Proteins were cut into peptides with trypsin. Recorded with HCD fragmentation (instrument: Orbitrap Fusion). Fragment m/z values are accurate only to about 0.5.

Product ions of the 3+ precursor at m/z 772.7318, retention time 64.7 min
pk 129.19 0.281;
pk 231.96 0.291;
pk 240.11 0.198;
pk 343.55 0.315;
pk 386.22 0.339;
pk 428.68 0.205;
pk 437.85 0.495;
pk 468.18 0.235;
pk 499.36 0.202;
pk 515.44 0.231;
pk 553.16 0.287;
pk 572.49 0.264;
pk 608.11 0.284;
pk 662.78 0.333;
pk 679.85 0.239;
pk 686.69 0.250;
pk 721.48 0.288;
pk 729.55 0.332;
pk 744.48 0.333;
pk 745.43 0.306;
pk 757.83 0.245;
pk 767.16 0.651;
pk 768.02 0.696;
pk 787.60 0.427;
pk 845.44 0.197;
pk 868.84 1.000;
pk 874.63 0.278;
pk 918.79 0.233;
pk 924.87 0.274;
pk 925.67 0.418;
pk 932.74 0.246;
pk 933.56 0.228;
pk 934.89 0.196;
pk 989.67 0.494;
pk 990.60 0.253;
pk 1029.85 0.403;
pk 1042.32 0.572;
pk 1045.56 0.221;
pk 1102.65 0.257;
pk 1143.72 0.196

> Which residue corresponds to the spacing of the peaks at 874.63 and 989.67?
They sit 115.04 apart, and that matches aspartate (D) (residue mass 115.03).

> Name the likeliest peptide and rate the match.
- C(cam)VAHIYTLANALDEGLRGGASK [0.99]

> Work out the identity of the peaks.
y9 874.63 | y9++ 437.85 | y10 989.67 | y11 1102.65 | y14++ 679.85 | y17++ 868.84 | y19+++ 662.78 | y20+++ 686.69 | b4 468.18 | b6 744.48 | b7 845.44 | b9++ 515.44 | b10 1143.72 | b10++ 572.49 | b11++ 608.11 | b20++ 1042.32 | y1-H2O 129.19 | p-H2O+++ 767.16 | y10 isotope 990.60

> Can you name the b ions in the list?
b4, b6, b7, b9, b10, b11 and b20.

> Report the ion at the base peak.
The peak at m/z 868.84 is assigned to y17++, which represents the last 17 residues (YTLANALDEGLRGGASK), charge 2+.

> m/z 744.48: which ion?
The ion observed at m/z 744.48 is b6. It represents the first 6 residues (CVAHIY), charge 1+.

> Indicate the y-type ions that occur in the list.
y9, y10, y11, y14, y17, y19 and y20.